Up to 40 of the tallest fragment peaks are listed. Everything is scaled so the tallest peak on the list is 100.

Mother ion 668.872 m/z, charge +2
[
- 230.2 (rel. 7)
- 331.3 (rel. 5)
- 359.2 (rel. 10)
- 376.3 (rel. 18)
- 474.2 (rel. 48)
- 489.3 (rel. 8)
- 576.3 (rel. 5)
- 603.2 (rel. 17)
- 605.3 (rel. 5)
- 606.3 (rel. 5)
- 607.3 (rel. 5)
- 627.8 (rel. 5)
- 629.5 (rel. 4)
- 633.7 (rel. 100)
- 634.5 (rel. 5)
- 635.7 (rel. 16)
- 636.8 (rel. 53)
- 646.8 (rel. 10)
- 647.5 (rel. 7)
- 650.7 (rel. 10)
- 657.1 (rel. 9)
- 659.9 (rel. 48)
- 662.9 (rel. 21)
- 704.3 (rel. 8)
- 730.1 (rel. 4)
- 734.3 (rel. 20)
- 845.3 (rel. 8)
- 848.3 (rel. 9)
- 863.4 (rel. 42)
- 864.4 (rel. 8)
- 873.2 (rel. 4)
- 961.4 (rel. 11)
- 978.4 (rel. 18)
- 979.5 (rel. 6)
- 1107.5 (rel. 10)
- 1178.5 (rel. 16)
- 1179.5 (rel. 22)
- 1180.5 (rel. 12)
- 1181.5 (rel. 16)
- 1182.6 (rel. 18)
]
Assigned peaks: 376.3 y1+ +K(tmt) | 489.3 y2+ +L | 576.3 y3+ +S | 633.7 y4+ +G | 734.3 y5+ +T | 863.4 y6+ +E | 978.4 y7+ +D | 359.2 b1+ +(tmt)-E | 474.2 b2+ +D | 603.2 b3+ +E | 704.3 b4+ +T | 848.3 b6+ +GS | 961.4 b7+ +L | 331.3 a1+ | 659.9 p-H2O++ | 634.5 y4+ M+1 | 864.4 y6+ M+1 | 979.5 y7+ M+1
Assignment: (tmt)-EDETGSLK(tmt) [99%]
Cleavages seen: 7 of 7
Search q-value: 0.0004
Species: Mus musculus
Neutral mass: 1335.729 Da
Order not shown by the fragments: none

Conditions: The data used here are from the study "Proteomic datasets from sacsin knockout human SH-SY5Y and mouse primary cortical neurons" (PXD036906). Sample: Mus musculus. Digestion protease: trypsin. The technique used to fragment the peptides was CID. Fragments were measured at unit resolution, so match them within 0.5 m/z.